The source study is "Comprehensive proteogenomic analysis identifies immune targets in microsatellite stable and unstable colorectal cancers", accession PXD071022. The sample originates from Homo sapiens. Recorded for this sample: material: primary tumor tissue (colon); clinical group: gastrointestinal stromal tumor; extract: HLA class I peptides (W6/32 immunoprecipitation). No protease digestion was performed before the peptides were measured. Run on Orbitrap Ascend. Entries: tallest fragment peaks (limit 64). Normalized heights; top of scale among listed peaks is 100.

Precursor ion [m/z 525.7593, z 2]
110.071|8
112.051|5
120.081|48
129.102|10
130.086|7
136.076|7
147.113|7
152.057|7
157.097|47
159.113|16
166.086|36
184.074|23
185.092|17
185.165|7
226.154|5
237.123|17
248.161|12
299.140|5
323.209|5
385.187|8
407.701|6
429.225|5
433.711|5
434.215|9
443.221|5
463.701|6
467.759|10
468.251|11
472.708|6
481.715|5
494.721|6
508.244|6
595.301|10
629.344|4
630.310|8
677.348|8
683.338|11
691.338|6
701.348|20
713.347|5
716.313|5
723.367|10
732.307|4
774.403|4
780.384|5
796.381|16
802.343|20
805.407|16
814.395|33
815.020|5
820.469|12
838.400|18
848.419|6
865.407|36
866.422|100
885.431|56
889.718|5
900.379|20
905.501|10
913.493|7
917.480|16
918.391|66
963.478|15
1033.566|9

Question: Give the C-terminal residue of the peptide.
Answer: Phenylalanine (F)

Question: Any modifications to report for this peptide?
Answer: Modifications to report: none.

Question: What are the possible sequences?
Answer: SPPKSSETAF [0.99]

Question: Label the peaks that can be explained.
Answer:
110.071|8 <none>
112.051|5 <none>
120.081|48 <imm. F>
129.102|10 <none>
130.086|7 <none>
136.076|7 <none>
147.113|7 <none>
152.057|7 <none>
157.097|47 <a2>
159.113|16 <none>
166.086|36 <y1>
184.074|23 <none>
185.092|17 <b2>
185.165|7 <none>
226.154|5 <int. PK>
237.123|17 <y2>
248.161|12 <none>
299.140|5 <none>
323.209|5 <int. PPK>
385.187|8 <y7++>
407.701|6 <b8++>
429.225|5 <none>
433.711|5 <none>
434.215|9 <b9-H2O++>
443.221|5 <b9++>
463.701|6 <none>
467.759|10 <none>
468.251|11 <none>
472.708|6 <none>
481.715|5 <none>
494.721|6 <none>
508.244|6 <none>
595.301|10 <none>
629.344|4 <none>
630.310|8 <int. PKSSET>
677.348|8 <none>
683.338|11 <none>
691.338|6 <none>
701.348|20 <none>
713.347|5 <b7>
716.313|5 <none>
723.367|10 <none>
732.307|4 <none>
774.403|4 <none>
780.384|5 <none>
796.381|16 <b8-H2O>
802.343|20 <none>
805.407|16 <none>
814.395|33 <b8>
815.020|5 <none>
820.469|12 <none>
838.400|18 <none>
848.419|6 <y8-H2O>
865.407|36 <none>
866.422|100 <y8>
885.431|56 <b9>
889.718|5 <none>
900.379|20 <none>
905.501|10 <none>
913.493|7 <none>
917.480|16 <none>
918.391|66 <none>
963.478|15 <y9>
1033.566|9 <none>

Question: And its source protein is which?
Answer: 5-azacytidine-induced protein 2 (AZI2, Q9H6S1), residues 353 to 362.

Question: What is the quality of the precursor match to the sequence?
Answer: The error is +1.1 ppm relative to the theoretical m/z of 525.7587.

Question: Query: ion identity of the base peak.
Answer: m/z 866.422, ion y8, the last 8 residues (PKSSETAF), charge 1+.